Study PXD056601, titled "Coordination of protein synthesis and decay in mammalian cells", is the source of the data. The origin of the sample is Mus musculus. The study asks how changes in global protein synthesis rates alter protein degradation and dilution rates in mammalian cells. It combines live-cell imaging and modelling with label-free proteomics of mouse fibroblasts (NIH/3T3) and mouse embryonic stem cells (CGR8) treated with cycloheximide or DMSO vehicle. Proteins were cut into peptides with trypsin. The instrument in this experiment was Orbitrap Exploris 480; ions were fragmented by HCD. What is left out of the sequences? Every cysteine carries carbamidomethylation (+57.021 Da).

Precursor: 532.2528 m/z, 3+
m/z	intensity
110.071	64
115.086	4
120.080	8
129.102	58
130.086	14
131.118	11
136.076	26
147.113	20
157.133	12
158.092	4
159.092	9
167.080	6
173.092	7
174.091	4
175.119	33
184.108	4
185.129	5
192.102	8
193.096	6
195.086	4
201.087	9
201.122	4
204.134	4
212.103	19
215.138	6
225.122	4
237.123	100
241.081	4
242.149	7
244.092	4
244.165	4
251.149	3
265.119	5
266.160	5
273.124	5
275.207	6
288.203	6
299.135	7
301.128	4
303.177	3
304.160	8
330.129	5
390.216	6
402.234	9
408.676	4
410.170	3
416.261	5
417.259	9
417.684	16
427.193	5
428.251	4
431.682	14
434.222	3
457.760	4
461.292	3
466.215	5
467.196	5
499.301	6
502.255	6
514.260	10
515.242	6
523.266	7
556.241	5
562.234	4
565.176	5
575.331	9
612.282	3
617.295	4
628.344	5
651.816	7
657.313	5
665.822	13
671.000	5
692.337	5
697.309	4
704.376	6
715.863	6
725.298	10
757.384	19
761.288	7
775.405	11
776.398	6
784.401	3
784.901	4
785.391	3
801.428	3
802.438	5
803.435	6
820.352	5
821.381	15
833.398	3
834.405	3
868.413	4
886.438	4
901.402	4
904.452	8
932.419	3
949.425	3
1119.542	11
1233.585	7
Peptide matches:
- TYPNSQEAENWKK [0.99]
Mods: none | Molecular formula: C70H103N19O24 | Monoisotopic mass: 1593.7423 Da | Precursor error: -3.6 ppm | Explained intensity: 38% | Cleavages seen: 10 of 12 | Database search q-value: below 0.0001 | Organism: Mus musculus | Stretches of unproven order: T1-Y2, S5-Q6
Explained peaks:
147.113  y1
275.207  y2
461.292  y3
575.331  y4
704.376  y5
775.405  y6
904.452  y7
1119.542  y9
1233.585  y10
617.295  y10^2
665.822  y11^2
265.119  b2
820.352  b7
129.102  y1-H2O
130.086  y1-NH3
886.438  y7-H2O
657.313  y11-NH3^2
237.123  a2
299.135  PNS internal
330.129  EAE internal
427.193  PNSQ internal
136.076  immonium Y
159.092  immonium W